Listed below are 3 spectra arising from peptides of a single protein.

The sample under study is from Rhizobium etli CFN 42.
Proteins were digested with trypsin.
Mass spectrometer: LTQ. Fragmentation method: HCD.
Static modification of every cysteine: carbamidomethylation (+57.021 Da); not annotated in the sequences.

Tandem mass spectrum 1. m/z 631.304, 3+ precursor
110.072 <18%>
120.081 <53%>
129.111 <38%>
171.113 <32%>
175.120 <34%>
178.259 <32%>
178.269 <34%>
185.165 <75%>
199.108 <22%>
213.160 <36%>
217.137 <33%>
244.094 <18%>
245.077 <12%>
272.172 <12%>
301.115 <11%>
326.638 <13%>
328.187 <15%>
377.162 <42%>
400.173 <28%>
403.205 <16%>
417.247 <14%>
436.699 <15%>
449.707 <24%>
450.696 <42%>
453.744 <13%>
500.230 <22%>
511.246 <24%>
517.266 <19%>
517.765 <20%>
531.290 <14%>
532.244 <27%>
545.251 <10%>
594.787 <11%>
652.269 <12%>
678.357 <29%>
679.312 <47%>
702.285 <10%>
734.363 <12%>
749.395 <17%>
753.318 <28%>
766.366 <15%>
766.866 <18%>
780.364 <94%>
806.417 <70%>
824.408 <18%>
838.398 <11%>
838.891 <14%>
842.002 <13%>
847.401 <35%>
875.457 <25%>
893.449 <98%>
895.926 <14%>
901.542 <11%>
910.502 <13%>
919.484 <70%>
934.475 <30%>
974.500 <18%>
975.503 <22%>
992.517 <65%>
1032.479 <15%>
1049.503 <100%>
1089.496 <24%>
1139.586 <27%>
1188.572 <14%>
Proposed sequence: TPSDTNHFVLTFENNR
Match probability: 0.99
Explained peaks: 893.449 (y7+), 780.364 (y6+), 185.165 (int VL-CO), 992.517 (y8+), 120.081 (imm. F), 679.312 (y5+), 377.162 (b7++), 450.696 (b8++), 213.160 (int VL), 847.401 (y14++), 175.120 (y1+), 171.113 (a2+), 753.318 (b7+), 532.244 (y4+), 1139.586 (y9+), 199.108 (b2+), 500.230 (b9++), 244.094 (int EN), 110.072 (imm. H), 974.500 (y8-H2O+), 403.205 (y3+), 895.926 (y15++), 838.891 (y14-NH3++), 652.269 (int PSDTNH), 838.398 (y14-H2O++)

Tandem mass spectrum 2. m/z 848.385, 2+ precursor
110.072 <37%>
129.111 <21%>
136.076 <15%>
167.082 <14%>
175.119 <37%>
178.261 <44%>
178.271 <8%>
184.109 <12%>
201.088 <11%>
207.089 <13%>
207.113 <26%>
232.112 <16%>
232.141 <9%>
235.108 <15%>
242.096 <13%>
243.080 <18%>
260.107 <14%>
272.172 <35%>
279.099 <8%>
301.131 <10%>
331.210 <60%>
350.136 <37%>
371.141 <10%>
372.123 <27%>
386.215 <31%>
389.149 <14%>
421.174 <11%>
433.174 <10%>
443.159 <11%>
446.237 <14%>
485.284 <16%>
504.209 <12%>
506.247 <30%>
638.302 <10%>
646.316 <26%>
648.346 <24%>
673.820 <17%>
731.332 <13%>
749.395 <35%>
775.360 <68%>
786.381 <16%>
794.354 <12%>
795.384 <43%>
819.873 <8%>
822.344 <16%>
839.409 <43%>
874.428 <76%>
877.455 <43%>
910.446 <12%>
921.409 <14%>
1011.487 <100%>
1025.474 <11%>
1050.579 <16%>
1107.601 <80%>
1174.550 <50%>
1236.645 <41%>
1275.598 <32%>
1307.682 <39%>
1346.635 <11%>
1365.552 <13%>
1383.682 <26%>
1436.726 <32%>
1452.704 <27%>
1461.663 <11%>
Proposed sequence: AYDATYHVEAEDVGR
Match probability: 0.99
Explained peaks: 1011.487 (y9+), 874.428 (y8+), 775.360 (y7+), 331.210 (y3+), 1174.550 (y10+), 350.136 (b3+), 110.072 (imm. H), 175.119 (y1+), 1275.598 (y11+), 506.247 (y9++), 207.113 (a2+), 646.316 (y6+), 673.820 (y12++), 822.344 (b7+), 235.108 (b2+), 136.076 (imm. Y), 446.237 (y4+), 921.409 (b8+), 1365.552 (b12+), 731.332 (y13++), 504.209 (b5-H2O+), 794.354 (a7+), 201.088 (int EA), 1461.663 (y13+), 1346.635 (y12+), 421.174 (b4+), 638.302 (y11++), 301.131 (int YH), 232.141 (y2+), 279.099 (int YD)

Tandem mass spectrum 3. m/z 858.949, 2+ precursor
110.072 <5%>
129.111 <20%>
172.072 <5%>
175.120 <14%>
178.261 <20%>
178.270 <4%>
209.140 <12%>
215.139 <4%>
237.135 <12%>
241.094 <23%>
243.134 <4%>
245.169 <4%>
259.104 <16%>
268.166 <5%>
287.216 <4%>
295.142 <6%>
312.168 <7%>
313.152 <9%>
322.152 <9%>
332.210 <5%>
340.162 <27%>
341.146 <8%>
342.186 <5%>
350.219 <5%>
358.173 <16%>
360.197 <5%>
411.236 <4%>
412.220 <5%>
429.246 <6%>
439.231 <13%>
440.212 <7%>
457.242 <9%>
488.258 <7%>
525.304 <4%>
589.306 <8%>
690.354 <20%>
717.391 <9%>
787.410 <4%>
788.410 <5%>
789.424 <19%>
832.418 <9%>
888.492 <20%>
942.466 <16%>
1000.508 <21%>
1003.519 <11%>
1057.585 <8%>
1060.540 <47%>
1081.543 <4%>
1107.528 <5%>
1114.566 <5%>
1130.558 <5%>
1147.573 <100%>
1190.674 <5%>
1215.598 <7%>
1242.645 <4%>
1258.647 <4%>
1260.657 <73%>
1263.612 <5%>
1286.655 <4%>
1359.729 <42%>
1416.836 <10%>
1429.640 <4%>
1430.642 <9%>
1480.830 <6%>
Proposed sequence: GNSVVISGDVVTTNQAR
Match probability: 0.99
Explained peaks: 1147.573 (y11+), 1260.657 (y12+), 1060.540 (y10+), 1359.729 (y13+), 340.162 (b4-H2O+), 241.094 (b3-H2O+), 888.492 (y8+), 690.354 (y6+), 789.424 (y7+), 259.104 (b3+), 358.173 (b4+), 175.120 (y1+), 439.231 (b5-H2O+), 1003.519 (y9+), 457.242 (b5+), 341.146 (b4-NH3+), 589.306 (y5+), 440.212 (b5-NH3+), 488.258 (y4+), 429.246 (a5+), 172.072 (b2+), 1242.645 (y12-H2O+)

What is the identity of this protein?
PhoH-like protein (phoH, Q2KD89).

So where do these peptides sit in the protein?
TPSDTNHFVLTFENNR (16-31), GNSVVISGDVVTTNQAR (59-75), AYDATYHVEAEDVGR (334-348).

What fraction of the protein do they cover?
covered=48; length=350 residues; coverage=14%